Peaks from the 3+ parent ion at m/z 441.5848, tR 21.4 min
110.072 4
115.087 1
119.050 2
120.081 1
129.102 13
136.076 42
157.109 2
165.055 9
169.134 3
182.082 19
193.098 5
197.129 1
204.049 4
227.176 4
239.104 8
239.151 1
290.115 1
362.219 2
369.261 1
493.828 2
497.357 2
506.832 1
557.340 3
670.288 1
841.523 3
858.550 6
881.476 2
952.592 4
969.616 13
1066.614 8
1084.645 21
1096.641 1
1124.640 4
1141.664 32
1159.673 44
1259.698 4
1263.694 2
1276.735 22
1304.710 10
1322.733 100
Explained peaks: y1+ +Y = 182.082, y2+ +G = 239.104, y6+ = 670.288, b3+ +RVL = 369.261, b4+ +K = 497.357, b7+ +RGM = 841.523, b8+ +K = 969.616, b9+ +D = 1084.645, b10+ +G = 1141.664, b2-NH3+ = 239.151, b2-NH3++ = 120.081, b8-NH3+ = 952.592, b10-NH3+ = 1124.640, parent+ = 1322.733, immonium Y = 136.076
Putative peptide: RVLKRGMKDGY
How sure: 99%
Mods: none; Chemical formula: C57H99N19O15S; Monoisotopic mass: 1321.7289 Da; Precursor error: +2.8 ppm; Cleavages seen: 7 of 10; From protein: LON peptidase N-terminal domain and RING finger protein 1 (LONRF1, Q17RB8); Residues: 648-658; Taxon: Homo sapiens; Neutral mass: 1321.733 Da; Order taken from the database: R1-L3, G6-M7

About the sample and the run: The sample derives from Homo sapiens. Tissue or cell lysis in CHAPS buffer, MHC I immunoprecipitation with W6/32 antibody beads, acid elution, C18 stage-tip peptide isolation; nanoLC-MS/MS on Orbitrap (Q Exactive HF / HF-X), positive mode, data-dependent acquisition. Sample conditions: extract: MHC class I immunoprecipitated peptides. Which protease was used? None; the peptides were measured undigested.